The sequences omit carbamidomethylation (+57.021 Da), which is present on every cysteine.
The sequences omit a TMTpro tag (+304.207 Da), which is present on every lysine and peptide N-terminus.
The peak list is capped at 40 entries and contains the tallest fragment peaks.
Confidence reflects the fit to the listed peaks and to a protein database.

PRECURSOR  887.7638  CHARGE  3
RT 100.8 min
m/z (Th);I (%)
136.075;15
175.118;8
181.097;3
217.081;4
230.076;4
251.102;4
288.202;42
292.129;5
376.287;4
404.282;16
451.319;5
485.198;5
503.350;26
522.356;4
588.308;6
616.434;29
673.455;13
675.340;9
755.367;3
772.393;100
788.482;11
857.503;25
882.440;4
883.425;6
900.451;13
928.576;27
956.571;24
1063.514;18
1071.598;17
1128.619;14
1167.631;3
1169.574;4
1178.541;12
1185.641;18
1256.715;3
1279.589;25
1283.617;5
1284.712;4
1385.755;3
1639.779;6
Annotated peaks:
175.118	y1 +R
288.202	y2 +I
588.308	y6
675.340	y7 +S
772.393	y8 +P
900.451	y9 +Q
1063.514	y10 +Y
1178.541	y11 +D
1279.589	y12 +T
404.282	b1 +V
503.350	b2 +V
616.434	b3 +L
673.455	b4 +G
788.482	b5 +D
1169.574	b8 +S(+79.97)VD
1283.617	b10 +GG
755.367	y8-NH3
882.440	y9-H2O
883.425	y9-NH3
857.503	b6-H3PO4
956.571	b7-H3PO4
1071.598	b8-H3PO4
1128.619	b9-H3PO4
1185.641	b10-H3PO4
1284.712	b11-H3PO4
1385.755	b12-H3PO4
376.287	a1
217.081	internal-TD
230.076	internal-DGG
292.129	internal-YQ
485.198	internal-PSGGAD
136.075	immonium Y
Leading candidate: VVLGDS(+79.97)VDGGVTDYQPSGGADIR (0.99)
Mods: phosphorylation on S6
Elemental formula: C104[13C]7H179N28[15N]2O43P
Monoisotopic mass: 2660.2655 Da
Precursor mass error: +1.5 ppm
Explained intensity: 90%
Backbone bonds with an ion: 16 of 22
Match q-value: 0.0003
Neutral mass: 2660.270 Da
Residues the ladder does not order: S6-D8, G18-D21

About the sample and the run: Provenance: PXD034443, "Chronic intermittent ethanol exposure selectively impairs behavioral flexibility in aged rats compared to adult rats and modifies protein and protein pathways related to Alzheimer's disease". The sample comes from Rattus norvegicus. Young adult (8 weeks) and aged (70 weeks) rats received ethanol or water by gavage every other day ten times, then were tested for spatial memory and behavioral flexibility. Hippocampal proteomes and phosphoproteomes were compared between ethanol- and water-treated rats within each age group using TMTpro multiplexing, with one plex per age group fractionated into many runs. The proteins were cleaved with trypsin. Instrument used: Q Exactive HF.